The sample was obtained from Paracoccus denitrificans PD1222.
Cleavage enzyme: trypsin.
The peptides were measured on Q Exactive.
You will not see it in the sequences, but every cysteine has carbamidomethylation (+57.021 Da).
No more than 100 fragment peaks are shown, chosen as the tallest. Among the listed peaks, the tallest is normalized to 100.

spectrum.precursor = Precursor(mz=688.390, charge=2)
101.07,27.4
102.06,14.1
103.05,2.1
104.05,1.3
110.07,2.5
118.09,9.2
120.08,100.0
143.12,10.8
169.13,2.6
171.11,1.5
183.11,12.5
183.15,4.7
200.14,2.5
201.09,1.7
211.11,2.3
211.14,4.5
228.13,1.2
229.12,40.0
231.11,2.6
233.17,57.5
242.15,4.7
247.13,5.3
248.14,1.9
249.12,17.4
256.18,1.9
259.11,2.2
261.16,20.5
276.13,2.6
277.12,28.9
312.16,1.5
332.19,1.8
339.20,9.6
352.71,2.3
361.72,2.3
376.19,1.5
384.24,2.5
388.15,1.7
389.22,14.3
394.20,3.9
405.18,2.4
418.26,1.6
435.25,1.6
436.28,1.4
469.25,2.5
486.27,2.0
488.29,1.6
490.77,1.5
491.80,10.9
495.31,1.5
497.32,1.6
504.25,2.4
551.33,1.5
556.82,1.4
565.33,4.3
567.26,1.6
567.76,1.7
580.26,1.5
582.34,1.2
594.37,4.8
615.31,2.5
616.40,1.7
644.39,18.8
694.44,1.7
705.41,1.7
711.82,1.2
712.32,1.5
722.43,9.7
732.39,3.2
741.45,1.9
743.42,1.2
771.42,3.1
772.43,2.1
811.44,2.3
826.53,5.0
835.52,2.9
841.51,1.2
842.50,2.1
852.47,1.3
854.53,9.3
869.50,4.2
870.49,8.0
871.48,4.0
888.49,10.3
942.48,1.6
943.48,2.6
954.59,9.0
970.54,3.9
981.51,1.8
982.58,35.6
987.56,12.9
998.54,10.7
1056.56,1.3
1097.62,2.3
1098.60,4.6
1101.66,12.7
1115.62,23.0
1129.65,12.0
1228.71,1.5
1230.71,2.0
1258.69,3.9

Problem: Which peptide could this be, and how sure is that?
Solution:
* FLQVRPLQFEV [very strong]

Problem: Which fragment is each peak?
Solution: 120.08 is Imm-F, 233.17 is a2, 229.12 is y2-18, 982.58 is b8, 277.12 is int FE, 101.07 is Imm-Q, 1115.62 is y9, 261.16 is b2, 644.39 is b5, 249.12 is int FE-28, 389.22 is b3, 102.06 is Imm-E, 987.56 is y8, 1101.66 is a9, 1129.65 is b9, 491.80 is b8^2, 888.49 is y7, 339.20 is int PLQ, 854.53 is b7, 118.09 is y1, 954.59 is a8, 870.49 is y7-18, 247.13 is y2, 826.53 is a7, 183.15 is int PL-28, 242.15 is int LQ, 1098.60 is y9-17, 211.14 is int PL, 565.33 is b9^2, 970.54 is y8-17, 1258.69 is b10, 394.20 is y3, 732.39 is y6, 276.13 is int QF, 615.31 is int PLQFE, 200.14 is int QV-28, 384.24 is int QVR, 405.18 is int QFE, 504.25 is y4-18, 1097.62 is y9-18, 259.11 is int FE-18, 1230.71 is a10, 486.27 is int PLQF, 248.14 is int QF-28, 256.18 is int VR, 741.45 is b6, 497.32 is int LQVR, 488.29 is b4, 495.31 is int RPLQ, 1228.71 is y10, 376.19 is y3-18, 556.82 is b9-17^2, 228.13 is int QV
Likely co-fragmented peptide: GIPVDMHPTEGVSAAEVIMTQLHAGGK/4 at m/z 687.10, with 171.11 is b2, 332.19 is y4, 469.25 is y5, 582.34 is y6, 811.44 is y8, 942.48 is y9